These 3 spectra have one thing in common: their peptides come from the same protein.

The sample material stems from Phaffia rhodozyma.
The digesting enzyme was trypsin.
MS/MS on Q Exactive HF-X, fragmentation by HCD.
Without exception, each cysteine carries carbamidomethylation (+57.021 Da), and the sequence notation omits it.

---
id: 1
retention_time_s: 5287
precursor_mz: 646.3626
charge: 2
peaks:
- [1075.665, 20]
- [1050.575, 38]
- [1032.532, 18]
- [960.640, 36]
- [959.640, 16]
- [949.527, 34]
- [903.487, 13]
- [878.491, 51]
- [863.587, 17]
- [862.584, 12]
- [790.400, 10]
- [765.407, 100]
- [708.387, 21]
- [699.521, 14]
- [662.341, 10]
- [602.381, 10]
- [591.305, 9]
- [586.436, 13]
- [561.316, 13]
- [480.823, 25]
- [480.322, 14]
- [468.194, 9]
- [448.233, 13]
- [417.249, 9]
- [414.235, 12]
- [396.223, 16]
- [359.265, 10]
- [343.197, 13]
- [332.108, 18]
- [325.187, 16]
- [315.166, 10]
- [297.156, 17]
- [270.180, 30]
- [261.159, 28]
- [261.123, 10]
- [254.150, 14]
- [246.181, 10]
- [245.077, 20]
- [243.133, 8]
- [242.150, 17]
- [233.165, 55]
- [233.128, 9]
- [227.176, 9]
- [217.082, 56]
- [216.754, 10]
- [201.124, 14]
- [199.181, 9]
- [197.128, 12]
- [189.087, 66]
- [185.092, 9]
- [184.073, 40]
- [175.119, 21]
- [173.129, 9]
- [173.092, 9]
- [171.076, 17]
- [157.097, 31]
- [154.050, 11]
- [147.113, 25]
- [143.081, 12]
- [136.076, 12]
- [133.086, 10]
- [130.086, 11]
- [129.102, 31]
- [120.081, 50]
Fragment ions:
| m/z | ion |
|---|---|
| 175.119 | y1 |
| 448.233 | y3 |
| 561.316 | y4 |
| 708.387 | y5 |
| 765.407 | y6 |
| 878.491 | y7 |
| 949.527 | y8 |
| 1050.575 | y9 |
| 143.081 | b2 |
| 242.150 | b3 |
| 343.197 | b4 |
| 414.235 | b5 |
| 325.187 | b4-H2O |
| 396.223 | b5-H2O |
| 120.081 | immonium F |
Proposed peptides:
- AAVTALGFILCR | 99%

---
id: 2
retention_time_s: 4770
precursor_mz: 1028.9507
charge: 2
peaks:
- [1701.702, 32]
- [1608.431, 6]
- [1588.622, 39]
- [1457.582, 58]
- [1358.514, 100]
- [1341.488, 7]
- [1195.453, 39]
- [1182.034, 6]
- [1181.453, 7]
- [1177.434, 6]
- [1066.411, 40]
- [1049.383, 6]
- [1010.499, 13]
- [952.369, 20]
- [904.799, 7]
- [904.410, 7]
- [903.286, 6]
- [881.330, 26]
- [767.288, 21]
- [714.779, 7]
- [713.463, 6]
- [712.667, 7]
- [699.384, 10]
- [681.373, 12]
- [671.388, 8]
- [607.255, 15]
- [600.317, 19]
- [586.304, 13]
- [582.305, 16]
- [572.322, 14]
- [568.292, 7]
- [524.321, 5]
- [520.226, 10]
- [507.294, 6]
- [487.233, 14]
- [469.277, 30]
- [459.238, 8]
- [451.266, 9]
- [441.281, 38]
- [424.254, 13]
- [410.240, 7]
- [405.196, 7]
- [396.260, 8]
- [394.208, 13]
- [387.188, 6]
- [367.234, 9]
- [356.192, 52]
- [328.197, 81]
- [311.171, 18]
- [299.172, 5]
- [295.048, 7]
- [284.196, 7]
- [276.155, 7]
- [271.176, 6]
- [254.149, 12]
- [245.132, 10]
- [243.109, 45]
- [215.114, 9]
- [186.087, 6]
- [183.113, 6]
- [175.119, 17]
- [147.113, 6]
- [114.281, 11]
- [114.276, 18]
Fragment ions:
| m/z | ion |
|---|---|
| 147.113 | y1 |
| 276.155 | y2 |
| 405.196 | y3 |
| 520.226 | y4 |
| 607.255 | y5 |
| 767.288 | y6 |
| 881.330 | y7 |
| 952.369 | y8 |
| 1066.411 | y9 |
| 1195.453 | y10 |
| 1358.514 | y11 |
| 1457.582 | y12 |
| 1588.622 | y13 |
| 1701.702 | y14 |
| 186.087 | b3 |
| 243.109 | b4 |
| 356.192 | b5 |
| 469.277 | b6 |
| 600.317 | b7 |
| 699.384 | b8 |
| 387.188 | y3-H2O |
| 1049.383 | y9-NH3 |
| 1177.434 | y10-H2O |
| 1341.488 | y11-NH3 |
| 451.266 | b6-H2O |
| 582.305 | b7-H2O |
| 681.373 | b8-H2O |
| 215.114 | a4 |
| 328.197 | a5 |
| 441.281 | a6 |
| 572.322 | a7 |
| 671.388 | a8 |
| 245.132 | int(LM) |
| 284.196 | int(GIL) |
| 299.172 | int(GAGI) |
Proposed peptides:
- GGAGILMVYENANCSDEEK | 99%

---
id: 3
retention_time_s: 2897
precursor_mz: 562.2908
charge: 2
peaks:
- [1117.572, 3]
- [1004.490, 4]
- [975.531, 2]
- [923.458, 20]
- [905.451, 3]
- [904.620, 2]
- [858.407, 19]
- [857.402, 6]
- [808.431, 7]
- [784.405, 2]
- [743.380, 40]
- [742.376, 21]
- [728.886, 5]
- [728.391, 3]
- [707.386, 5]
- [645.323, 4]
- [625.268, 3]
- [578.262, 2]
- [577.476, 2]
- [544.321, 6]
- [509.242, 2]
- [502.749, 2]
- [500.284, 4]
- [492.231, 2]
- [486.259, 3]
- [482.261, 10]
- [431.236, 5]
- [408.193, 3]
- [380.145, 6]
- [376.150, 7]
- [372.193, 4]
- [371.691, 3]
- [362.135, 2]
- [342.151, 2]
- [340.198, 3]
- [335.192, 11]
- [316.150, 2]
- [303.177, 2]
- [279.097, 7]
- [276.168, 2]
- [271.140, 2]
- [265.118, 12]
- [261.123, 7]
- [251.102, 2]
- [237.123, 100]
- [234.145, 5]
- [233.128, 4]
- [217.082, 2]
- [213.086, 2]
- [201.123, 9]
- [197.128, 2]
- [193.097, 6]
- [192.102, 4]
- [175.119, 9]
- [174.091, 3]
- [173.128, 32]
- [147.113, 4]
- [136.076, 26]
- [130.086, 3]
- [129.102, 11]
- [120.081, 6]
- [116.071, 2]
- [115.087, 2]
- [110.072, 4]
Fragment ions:
| m/z | ion |
|---|---|
| 175.119 | y1 |
| 303.177 | y2 |
| 431.236 | y3 |
| 544.321 | y4 |
| 707.386 | y5 |
| 808.431 | y6 |
| 923.458 | y7 |
| 201.123 | b2 |
| 316.150 | b3 |
| 905.451 | y7-H2O |
| 173.128 | a2 |
| 136.076 | immonium Y |
Proposed peptides:
- SIDTYIQQR | 99%
Another precursor seems to contribute: TYDPYFTSK, charge 2, m/z 561.26; its peaks: y1 147.113, y2 234.145, b2 265.118, y3 335.192, b3 380.145, y4 482.261, y5 645.323, y6 742.376, y7 857.402

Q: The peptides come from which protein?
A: 26S proteasome regulatory subunit RPN2 (A0A0F7SWE1).

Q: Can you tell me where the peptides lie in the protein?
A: SIDTYIQQR (122-130), AAVTALGFILCR (650-661), GGAGILMVYENANCSDEEK (990-1008).

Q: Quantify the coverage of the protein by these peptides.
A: In residues: 40 of 1075, or 4%.